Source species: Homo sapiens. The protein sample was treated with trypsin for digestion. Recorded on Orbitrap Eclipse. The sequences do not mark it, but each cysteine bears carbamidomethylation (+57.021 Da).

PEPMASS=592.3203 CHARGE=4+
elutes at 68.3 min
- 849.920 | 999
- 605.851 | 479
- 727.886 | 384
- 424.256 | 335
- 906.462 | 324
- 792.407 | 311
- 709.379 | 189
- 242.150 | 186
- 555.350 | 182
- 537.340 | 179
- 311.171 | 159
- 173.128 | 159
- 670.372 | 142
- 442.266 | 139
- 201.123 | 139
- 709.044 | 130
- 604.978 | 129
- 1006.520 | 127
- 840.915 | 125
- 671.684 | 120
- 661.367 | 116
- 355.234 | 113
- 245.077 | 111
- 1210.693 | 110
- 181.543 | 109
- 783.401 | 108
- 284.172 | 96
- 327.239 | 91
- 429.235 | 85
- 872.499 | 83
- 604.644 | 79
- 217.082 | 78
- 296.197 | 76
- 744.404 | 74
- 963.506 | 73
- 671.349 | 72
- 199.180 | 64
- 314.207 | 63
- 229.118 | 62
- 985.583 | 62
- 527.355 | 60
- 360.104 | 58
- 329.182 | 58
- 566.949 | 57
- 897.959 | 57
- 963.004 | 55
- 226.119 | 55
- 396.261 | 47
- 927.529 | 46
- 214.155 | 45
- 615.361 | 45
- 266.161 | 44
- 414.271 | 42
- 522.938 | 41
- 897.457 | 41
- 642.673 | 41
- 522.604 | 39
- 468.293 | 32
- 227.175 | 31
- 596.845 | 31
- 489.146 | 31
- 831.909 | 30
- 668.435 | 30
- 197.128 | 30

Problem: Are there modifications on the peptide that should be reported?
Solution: No, none.

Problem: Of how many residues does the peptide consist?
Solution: Peptide length = 21 residues.

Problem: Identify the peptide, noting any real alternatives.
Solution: AGIISLLDEDEPQLKEFALHK - 0.99

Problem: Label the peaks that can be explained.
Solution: 173.13 is int. IS-CO; 199.18 is int. II-CO; 201.12 is int. IS; 214.16 is a3; 217.08 is int. DE-CO; 226.12 is int. PQ; 227.18 is int. II; 229.12 is int. LD; 242.15 is b3; 245.08 is int. DE; 266.16 is y2-H2O; 284.17 is y2; 296.20 is int. IIS-H2O; 314.21 is int. IIS; 327.24 is a4; 355.23 is b4; 360.10 is int. DED; 414.27 is a5; 424.26 is b5-H2O; 429.24 is int. SLLD; 442.27 is b5; 468.29 is y4; 489.15 is int. DEDE; 527.36 is a6; 537.34 is b6-H2O; 555.35 is b6; 566.95 is y14^3; 596.85 is y10-H2O^2; 604.64 is y15^3; 604.98 is y15^3 13C; 605.85 is y10^2; 615.36 is y5; 661.37 is y11-H2O^2; 668.44 is b7; 670.37 is y11^2; 671.35 is y17^3; 671.68 is y17^3 13C; 709.04 is y18^3; 709.38 is y18^3 13C; 727.89 is y12^2; 744.40 is y6; 783.40 is y13-H2O^2; 792.41 is y13^2; 840.92 is y14-H2O^2; 849.92 is y14^2; 872.50 is y7; 897.46 is y15-H2O^2; 897.96 is y15-H2O^2 13C; 906.46 is y15^2; 963.00 is y16^2; 963.51 is y16^2 13C; 985.58 is y8; 1006.52 is y17^2; 1210.69 is y10

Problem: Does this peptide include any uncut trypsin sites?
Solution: 1, C-terminal to K15.

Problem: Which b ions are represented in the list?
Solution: b3, b4, b5, b6 and b7.

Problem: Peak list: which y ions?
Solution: y2, y4, y5, y6, y7, y8, y10, y11, y12, y13, y14, y15, y16, y17 and y18.